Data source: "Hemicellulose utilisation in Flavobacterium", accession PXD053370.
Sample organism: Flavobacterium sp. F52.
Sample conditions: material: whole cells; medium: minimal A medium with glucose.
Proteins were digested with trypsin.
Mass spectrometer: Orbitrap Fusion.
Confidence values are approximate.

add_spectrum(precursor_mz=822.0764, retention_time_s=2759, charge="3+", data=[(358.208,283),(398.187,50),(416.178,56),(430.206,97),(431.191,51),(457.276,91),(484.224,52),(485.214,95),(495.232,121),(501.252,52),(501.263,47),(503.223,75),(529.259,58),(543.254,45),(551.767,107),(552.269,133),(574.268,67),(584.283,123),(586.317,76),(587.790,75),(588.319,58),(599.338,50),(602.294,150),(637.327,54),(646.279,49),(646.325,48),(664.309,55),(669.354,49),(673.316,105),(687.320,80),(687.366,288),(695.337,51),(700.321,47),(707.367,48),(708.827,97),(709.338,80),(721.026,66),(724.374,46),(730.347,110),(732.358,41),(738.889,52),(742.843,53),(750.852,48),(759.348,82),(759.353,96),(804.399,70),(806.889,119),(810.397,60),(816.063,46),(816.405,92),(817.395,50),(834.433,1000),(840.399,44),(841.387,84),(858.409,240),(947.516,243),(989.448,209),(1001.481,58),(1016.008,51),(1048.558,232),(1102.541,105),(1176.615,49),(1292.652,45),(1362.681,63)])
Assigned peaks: 358.208 (y4) | 457.276 (y5 +V) | 586.317 (y6 +E) | 687.366 (y7 +T) | 834.433 (y8 +F) | 947.516 (y9 +L) | 1048.558 (y10 +T) | 1176.615 (y12 +GA) | 646.325 (y13(2+) +D) | 1362.681 (y14 +A) | 503.223 (b4) | 602.294 (b5 +V) | 730.347 (b6 +Q) | 858.409 (b7 +Q) | 989.448 (b8 +M) | 1102.541 (b9 +I) | 669.354 (y7-H2O) | 817.395 (y8-NH3) | 637.327 (y13-H2O(2+)) | 1016.008 (y20-H2O(2+)) | 398.187 (b3-H2O) | 485.214 (b4-H2O) | 584.283 (b5-H2O) | 840.399 (b7-H2O) | 841.387 (b7-NH3) | 816.063 (p-H2O(3+)) | 816.405 (p-NH3(3+)) | 431.191 (internal MIAD)
Leading candidate: WTQSVQQMIADGATLFTEVGPGK
P(correct): 99%
Runners-up: nothing close
Calculated mass: 2463.2104 Da | Error: -1.2 ppm | Share of listed intensity explained: 62%